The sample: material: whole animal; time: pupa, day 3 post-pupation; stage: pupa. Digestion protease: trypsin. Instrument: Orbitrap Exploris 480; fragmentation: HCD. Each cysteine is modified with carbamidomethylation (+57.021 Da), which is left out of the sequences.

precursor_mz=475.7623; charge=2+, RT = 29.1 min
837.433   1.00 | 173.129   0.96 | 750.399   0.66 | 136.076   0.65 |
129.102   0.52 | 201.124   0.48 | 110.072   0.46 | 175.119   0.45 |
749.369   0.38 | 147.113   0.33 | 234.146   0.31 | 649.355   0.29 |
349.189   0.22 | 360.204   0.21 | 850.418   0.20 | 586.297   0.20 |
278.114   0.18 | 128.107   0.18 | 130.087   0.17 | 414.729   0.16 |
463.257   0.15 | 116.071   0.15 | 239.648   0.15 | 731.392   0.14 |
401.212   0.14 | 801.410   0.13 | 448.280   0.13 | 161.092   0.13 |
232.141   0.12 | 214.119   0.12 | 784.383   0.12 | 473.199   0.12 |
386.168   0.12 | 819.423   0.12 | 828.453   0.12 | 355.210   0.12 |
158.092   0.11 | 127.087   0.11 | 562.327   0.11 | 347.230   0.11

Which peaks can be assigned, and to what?
147.113,y(1)
234.146,y(2)
347.230,y(3)
448.280,y(4)
562.327,y(5)
649.355,y(6)
750.399,y(7)
837.433,y(8)
201.124,b(2)
129.102,y(1)-H2O
130.087,y(1)-NH3
819.423,y(8)-H2O
173.129,a(2)

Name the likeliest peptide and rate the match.
ISTSNTISK
Probability: 99%
Could also be: none in contention

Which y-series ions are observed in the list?
y1, y2, y3, y4, y5, y6, y7 and y8.

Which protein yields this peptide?
dolichyl-diphosphooligosaccharide--protein glycotransferase (A0A8R2G8H7), residues 735 to 743; it is shared, with other genes numbering 2.

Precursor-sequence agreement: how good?
The m/z should be 475.7613 in theory, so the error is +2.1 ppm.